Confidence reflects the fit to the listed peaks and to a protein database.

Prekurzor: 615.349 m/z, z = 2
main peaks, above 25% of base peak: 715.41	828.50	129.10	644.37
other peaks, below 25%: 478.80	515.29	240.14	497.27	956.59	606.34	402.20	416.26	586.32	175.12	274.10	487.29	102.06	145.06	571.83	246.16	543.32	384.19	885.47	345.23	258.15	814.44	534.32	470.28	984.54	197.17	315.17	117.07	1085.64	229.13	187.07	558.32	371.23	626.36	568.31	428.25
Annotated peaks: y1 +R (175.12); y2 +A (246.16); y3 +V (345.23); y4 +A (416.26); y6 +EV (644.37); y7 +A (715.41); y8 +L (828.50); y9 +K (956.59); y9^2+ (478.80); y10 +E (1085.64); y10^2+ (543.32); y11^2+ +G (571.83); b2 +SG (145.06); b3 +E (274.10); b4 +K (402.20); b5 +L (515.29); b6 +A (586.32); b8 +EV (814.44); b9 +A (885.47); b10 +V (984.54); y2-NH3 (229.13); y6-H2O (626.36); y9-NH3^2+ (470.28); y10-H2O^2+ (534.32); b4-H2O (384.19); b5-H2O (497.27); b6-H2O (568.31); a2 (117.07); a5 (487.29); a6 (558.32); p-H2O^2+ (606.34); internal-GE (187.07); internal-EK-H2O (240.14); internal-EK (258.15); internal-GEK (315.17); internal-EKL (371.23); internal-GEKL (428.25); Imm-E (102.06)
Assignment: SGEKLAEVAVAR
Confidence in the match: almost certain, 99%
Molecular formula: C52H92N16O18 | Calculated mass: 1228.6776 Da | Share of listed intensity explained: 86% | Cleavage: one end was not made by the enzyme

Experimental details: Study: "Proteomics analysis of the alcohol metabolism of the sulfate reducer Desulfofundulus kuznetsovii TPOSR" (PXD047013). Taxon: Desulfofundulus sp. TPOSR. Experimental condition: strain: TPOSR (DSM 110707); genome: GCF_011393055.1; material: cells; treatment: lactate (20 mM) as electron donor; time: mid-exponential phase. Peptides were generated by digestion with trypsin. How were the spectra acquired? On Orbitrap Exploris 480, using HCD.